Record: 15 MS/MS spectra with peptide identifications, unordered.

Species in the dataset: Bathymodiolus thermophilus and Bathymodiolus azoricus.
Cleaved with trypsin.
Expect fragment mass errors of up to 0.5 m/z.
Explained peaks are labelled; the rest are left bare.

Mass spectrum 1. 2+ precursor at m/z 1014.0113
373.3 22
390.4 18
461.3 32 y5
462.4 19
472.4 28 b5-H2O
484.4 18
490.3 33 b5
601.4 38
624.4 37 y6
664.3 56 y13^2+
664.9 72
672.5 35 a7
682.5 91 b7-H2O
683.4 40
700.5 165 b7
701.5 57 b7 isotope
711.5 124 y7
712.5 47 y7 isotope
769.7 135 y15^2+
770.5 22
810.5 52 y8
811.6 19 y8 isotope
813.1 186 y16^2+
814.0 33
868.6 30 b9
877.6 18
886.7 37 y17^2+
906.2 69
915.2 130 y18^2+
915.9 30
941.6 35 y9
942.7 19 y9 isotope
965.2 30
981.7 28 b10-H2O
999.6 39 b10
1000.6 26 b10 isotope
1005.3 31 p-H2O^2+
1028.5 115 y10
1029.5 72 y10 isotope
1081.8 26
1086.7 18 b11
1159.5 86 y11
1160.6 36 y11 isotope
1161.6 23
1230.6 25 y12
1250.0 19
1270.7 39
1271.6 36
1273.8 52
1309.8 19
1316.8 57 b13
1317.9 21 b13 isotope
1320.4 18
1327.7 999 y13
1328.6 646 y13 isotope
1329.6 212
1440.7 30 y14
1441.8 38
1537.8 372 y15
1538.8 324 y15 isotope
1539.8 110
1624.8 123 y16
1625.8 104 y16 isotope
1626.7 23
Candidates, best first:
1) VVGFSPIPAMSMVSYAAGSR	very high

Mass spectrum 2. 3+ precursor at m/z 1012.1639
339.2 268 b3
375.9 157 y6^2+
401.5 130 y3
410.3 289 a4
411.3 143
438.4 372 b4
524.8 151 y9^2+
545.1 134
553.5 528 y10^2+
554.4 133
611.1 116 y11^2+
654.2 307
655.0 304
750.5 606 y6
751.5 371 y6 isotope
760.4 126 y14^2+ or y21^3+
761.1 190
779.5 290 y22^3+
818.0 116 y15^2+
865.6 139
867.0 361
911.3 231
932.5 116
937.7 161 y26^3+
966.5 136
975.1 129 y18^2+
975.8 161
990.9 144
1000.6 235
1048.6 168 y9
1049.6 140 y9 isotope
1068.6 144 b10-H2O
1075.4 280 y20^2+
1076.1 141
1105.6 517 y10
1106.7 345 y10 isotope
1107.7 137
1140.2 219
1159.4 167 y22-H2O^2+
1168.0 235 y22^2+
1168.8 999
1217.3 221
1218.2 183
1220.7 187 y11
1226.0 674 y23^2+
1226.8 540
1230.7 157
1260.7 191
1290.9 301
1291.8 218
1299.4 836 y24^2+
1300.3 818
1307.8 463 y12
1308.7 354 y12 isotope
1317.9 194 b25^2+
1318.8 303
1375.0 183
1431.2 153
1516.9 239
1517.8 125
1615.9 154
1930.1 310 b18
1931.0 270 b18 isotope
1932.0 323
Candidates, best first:
1) [Gln->pyro-Glu]-QINVFDGETVEKGDVISDGPSNPHDILR	very high

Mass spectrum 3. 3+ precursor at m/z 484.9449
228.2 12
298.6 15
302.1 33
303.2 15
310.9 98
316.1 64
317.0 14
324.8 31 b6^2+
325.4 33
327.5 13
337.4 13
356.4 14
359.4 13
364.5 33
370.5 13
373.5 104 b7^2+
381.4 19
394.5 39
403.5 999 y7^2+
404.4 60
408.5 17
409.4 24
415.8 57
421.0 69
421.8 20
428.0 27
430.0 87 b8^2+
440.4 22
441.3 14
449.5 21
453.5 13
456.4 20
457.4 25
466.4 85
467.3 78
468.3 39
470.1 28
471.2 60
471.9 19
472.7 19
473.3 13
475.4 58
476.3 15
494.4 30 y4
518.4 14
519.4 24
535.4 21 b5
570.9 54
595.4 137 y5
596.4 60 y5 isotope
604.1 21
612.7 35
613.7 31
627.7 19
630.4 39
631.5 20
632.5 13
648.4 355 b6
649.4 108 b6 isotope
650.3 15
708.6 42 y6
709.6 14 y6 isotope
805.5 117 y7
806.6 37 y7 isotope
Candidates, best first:
1) AQHPTIPITLFSK	very high

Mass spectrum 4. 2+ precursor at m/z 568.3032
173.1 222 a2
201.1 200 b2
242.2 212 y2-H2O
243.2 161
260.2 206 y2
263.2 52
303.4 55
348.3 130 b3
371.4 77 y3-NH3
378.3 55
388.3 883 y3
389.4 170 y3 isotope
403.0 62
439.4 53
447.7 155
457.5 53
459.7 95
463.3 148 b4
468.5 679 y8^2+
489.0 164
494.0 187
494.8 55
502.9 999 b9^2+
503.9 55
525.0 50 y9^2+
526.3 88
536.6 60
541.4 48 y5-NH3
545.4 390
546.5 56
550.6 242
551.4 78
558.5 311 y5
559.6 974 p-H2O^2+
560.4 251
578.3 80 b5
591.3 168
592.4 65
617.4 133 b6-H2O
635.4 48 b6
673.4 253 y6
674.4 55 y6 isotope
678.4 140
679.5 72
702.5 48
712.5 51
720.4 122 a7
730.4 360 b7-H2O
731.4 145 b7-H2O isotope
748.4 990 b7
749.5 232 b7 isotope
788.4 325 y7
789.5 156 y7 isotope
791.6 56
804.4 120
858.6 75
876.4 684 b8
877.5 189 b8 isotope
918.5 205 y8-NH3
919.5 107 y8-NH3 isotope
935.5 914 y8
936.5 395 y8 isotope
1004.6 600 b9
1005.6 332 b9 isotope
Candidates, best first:
1) SLFDDGIKQL	very high

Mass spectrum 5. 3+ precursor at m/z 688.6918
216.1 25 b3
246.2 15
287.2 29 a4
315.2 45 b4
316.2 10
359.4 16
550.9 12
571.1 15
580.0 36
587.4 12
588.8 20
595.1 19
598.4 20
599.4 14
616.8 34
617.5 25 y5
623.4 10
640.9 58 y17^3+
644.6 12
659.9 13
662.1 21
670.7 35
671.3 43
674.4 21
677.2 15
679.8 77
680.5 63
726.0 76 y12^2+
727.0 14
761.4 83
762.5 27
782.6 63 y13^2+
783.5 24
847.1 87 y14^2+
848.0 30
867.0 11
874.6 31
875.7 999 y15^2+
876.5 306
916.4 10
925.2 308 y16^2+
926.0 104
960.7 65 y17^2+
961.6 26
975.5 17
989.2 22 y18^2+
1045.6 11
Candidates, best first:
1) SGAVGELYVIQQSDIDNKK	very high

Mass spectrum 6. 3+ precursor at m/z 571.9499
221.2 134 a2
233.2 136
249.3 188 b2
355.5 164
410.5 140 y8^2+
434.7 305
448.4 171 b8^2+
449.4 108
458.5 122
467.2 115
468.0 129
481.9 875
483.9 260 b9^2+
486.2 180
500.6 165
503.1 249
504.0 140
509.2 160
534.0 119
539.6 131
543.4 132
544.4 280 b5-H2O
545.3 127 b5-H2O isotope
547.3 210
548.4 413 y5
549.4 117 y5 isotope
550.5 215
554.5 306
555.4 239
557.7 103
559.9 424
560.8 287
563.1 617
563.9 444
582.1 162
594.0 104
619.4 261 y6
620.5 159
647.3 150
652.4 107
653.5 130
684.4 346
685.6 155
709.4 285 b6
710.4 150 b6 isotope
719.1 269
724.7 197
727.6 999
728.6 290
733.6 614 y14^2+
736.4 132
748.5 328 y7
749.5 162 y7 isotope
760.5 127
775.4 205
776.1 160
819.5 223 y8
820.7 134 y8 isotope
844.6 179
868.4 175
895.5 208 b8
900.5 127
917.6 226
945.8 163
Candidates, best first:
1) TFVTIM[Oxidation]GEAEANSTVK	very high

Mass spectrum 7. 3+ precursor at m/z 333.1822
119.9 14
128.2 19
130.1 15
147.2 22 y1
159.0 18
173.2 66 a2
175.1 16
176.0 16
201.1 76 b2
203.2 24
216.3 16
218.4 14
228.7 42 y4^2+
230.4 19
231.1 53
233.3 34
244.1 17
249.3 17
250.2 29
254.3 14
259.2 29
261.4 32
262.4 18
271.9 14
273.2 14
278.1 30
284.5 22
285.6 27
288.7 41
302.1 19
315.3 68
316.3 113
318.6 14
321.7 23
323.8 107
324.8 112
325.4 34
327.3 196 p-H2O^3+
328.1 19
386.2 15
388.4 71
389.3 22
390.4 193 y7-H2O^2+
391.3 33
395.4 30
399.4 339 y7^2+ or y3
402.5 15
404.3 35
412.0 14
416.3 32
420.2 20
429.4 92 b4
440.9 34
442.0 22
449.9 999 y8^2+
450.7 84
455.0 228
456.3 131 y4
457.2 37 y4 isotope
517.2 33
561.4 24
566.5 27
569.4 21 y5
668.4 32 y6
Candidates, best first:
1) VTEVIGDHK	very high

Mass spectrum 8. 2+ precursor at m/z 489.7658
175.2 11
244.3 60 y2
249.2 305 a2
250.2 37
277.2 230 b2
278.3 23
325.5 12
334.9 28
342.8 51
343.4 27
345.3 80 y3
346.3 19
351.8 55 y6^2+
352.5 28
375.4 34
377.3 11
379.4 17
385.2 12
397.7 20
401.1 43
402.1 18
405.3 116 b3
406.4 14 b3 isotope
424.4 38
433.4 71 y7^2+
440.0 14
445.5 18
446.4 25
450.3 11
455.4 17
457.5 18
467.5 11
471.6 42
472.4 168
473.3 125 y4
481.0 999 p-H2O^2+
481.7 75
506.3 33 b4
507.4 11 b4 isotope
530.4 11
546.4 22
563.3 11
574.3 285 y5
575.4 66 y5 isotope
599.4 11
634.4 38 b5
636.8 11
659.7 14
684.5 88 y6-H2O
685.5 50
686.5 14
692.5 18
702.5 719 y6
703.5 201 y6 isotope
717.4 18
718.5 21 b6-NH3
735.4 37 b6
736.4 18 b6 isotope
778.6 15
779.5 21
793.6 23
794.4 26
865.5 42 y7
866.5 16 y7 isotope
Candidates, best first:
1) LYQTQTPK	very high

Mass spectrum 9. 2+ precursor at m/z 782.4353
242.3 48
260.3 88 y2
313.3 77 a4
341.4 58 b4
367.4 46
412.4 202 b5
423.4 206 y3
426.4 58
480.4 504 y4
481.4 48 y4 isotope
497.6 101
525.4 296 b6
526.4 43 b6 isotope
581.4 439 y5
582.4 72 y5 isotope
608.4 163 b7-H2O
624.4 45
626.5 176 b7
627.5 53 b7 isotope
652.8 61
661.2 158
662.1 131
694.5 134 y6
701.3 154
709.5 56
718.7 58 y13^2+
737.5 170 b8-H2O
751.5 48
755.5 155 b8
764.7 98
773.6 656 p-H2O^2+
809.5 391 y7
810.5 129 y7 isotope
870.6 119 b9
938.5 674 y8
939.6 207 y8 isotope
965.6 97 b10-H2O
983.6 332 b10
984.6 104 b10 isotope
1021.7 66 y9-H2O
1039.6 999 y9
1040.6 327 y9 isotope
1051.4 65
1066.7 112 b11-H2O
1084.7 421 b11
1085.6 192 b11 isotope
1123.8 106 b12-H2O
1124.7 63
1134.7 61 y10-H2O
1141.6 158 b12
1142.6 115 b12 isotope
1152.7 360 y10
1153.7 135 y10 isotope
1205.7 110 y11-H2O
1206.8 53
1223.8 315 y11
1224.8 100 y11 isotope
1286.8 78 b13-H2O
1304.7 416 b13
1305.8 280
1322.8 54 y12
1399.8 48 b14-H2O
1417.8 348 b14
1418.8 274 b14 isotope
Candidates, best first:
1) GAIVALTEDITGYLK	very high

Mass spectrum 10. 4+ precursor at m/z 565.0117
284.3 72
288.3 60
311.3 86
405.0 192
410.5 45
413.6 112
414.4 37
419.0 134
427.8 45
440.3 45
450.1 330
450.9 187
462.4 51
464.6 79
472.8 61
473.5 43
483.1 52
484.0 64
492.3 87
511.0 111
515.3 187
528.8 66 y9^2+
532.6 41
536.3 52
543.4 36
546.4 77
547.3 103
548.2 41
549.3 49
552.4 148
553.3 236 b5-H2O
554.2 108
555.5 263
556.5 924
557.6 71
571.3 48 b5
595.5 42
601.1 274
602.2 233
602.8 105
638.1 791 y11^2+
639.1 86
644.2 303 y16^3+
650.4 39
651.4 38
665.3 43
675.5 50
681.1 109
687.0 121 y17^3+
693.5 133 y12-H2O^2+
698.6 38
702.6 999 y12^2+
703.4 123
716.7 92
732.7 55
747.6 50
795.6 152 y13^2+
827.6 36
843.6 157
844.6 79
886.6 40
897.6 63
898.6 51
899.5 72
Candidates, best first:
1) QAQENPWEAFEATHNKNDK	very high

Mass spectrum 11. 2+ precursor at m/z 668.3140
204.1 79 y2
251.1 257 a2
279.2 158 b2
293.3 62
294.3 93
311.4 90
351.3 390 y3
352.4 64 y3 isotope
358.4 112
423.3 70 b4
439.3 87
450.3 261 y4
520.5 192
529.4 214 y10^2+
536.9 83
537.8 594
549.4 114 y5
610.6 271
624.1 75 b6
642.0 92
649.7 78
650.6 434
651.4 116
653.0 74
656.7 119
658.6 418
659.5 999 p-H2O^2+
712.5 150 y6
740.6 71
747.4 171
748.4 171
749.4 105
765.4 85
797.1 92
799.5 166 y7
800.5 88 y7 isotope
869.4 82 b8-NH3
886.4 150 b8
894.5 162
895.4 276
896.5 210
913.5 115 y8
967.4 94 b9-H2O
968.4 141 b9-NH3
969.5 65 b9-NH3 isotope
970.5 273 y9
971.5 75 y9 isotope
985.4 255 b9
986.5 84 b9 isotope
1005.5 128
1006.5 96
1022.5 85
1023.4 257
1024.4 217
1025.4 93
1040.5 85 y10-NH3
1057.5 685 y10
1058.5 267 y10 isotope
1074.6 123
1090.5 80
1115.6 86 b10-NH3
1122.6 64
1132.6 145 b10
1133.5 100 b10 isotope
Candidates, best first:
1) DYSGNSYVVFGK	very high

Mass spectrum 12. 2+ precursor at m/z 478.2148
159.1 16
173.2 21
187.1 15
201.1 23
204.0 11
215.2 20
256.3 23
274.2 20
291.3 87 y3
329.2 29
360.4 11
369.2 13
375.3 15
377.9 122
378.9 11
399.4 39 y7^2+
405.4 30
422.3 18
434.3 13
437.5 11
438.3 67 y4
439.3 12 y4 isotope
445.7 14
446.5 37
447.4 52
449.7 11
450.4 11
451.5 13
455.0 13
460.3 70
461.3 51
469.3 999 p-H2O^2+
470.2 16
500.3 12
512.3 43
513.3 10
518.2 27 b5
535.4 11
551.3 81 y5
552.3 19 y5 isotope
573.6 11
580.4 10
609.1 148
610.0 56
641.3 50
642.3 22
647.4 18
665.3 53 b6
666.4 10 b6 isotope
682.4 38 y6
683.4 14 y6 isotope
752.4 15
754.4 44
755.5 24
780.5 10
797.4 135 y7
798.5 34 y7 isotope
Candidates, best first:
1) GTDMLM[Oxidation]SGK	very high

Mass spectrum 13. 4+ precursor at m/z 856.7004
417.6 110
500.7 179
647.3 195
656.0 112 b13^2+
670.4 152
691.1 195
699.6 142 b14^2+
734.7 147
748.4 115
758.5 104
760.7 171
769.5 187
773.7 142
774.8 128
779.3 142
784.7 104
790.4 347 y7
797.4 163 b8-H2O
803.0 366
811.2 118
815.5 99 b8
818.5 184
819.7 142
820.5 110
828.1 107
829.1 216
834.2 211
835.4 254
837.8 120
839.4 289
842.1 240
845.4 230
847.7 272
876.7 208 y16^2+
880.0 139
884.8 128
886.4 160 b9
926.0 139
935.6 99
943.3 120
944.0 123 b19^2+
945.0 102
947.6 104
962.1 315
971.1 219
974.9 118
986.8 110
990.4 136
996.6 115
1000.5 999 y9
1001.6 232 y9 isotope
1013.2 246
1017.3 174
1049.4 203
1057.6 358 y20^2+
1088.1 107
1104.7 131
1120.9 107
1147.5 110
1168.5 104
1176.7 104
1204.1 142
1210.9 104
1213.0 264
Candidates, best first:
1) VTIKDGSNAPITLSSTSITYDTSAPILDITSNK	high

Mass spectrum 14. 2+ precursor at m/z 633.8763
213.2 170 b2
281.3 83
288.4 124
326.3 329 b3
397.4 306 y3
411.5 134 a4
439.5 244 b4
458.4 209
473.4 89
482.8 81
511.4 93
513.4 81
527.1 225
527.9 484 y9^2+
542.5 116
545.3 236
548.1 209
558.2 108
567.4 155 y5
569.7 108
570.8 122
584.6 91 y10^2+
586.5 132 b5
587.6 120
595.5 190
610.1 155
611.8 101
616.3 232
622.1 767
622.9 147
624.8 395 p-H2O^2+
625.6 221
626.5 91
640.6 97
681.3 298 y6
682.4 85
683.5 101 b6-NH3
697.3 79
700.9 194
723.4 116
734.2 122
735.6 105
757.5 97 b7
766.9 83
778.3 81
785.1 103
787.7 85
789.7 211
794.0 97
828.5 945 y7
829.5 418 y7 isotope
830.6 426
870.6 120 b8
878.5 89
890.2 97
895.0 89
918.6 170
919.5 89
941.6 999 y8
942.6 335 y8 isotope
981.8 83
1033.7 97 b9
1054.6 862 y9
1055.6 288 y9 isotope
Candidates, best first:
1) VLLLFNGIYSK	very high

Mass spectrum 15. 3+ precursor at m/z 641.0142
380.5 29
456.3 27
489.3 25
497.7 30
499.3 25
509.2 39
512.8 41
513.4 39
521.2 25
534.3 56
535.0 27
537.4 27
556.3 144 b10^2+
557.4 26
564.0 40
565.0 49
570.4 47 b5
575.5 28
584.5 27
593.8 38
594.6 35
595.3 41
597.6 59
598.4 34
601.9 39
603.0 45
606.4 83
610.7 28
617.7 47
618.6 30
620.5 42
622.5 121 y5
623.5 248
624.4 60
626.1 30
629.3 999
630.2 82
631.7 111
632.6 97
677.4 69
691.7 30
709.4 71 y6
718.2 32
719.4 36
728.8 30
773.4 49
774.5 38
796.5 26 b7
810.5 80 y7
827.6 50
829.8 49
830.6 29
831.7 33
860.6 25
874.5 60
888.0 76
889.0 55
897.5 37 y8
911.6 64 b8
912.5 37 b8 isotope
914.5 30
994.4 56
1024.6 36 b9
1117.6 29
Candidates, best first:
1) LNLNDLLDISTSTNFLK	high